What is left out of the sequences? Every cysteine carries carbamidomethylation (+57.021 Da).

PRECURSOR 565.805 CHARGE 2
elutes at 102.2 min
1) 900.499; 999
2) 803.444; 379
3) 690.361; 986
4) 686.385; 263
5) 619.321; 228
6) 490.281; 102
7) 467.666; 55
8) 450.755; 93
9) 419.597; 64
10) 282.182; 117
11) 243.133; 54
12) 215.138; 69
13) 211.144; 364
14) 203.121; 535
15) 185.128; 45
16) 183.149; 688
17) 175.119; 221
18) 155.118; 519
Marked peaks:
175.119	y1 +R
490.281	y4 +MLA
619.321	y5 +E
690.361	y6 +A
803.444	y7 +L
900.499	y8 +P
450.755	y8(2+)
203.121	a2
183.149	internal PL-CO
185.128	internal LA
211.144	internal PL
282.182	internal PLA
Possible identities:
- VMPLAEMLAR (prob. 99%)
Elemental formula: C49H87N13O13S2 | Monoisotopic mass: 1129.5988 Da | Share of listed intensity explained: 82% | Cleavages seen: 6 of 9 | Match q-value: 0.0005 | Source protein: Uncharacterized protein (THAPSDRAFT_36107, B8C8S2) | Location: 51-60 | Measured neutral mass: 1129.595 Da | Order not shown by the fragments: V1-M2, M7-A9

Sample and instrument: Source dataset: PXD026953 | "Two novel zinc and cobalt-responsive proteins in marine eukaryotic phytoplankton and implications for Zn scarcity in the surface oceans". The sample: organism: Thalassiosira pseudonana; strain: CCMP1335; material: whole cells; treatment: cobalt added (no zinc); time: log phase; medium: EDTA-buffered trace metal seawater medium. The protease used was trypsin. MS instrument: Q Exactive.